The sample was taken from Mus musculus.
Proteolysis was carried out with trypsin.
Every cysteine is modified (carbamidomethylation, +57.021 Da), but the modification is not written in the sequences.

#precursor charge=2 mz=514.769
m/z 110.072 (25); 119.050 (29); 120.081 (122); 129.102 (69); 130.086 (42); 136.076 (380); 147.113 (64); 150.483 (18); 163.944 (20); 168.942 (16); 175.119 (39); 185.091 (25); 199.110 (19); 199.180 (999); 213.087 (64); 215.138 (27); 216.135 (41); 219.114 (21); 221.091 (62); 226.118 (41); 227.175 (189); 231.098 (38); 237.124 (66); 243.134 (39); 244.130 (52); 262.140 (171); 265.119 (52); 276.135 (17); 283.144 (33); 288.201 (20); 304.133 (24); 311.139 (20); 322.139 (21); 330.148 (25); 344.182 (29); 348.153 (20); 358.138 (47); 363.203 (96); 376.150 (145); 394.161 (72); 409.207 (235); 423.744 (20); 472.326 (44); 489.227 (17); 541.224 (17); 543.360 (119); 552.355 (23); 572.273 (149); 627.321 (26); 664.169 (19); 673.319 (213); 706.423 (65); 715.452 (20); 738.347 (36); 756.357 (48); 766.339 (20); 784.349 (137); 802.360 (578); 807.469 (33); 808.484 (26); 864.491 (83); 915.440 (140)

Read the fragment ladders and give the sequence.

The precursor ion at m/z 514.769 carries charge 2+, so its neutral mass is 1027.523 Da.

From the C-terminus, the y series, with water plus one proton (19.018) as its origin:
y1 147.113: +128.095 = K
y2 262.140: +115.027 = a gap consistent with D
y3 409.207: +147.067 = F
y4 572.273: +163.066 = Y
y5 673.319: +101.046 = T
y6 802.360: +129.041 = E
y7 915.440: +113.080 = L/I
From the final y ion to the whole peptide (MH+): 113.09 = L/I

What the steps support is LLETYF<115.027>K; they leave the rest open. Leu and Ile weigh the same, so both are written L.

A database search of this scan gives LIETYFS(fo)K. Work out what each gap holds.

The gap of 115.027 is S(fo), calculated 115.027.
Whole peptide: calculated 1027.523 Da, measured 1027.523.

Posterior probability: 90%
Peak annotations: a2 199.18, y6 802.36, imm. Y 136.08, y3 409.21, y5 673.32, b2 227.18, y2 262.14, y4 572.27, int(ETY-H2O) 376.15, y7 915.44, y6-H2O 784.35, imm. F 120.08, int(ETY) 394.16, y1-H2O 129.10, int(TY-CO) 237.12, int(ET-H2O) 213.09, y1 147.11, int(TY) 265.12, y2-H2O 244.13, y1-NH3 130.09, int(IE) 243.13, int(ET) 231.10, int(YF-CO) 283.14, int(IET) 344.18, int(IE-CO) 215.14, int(YF) 311.14, int(ETYF) 541.22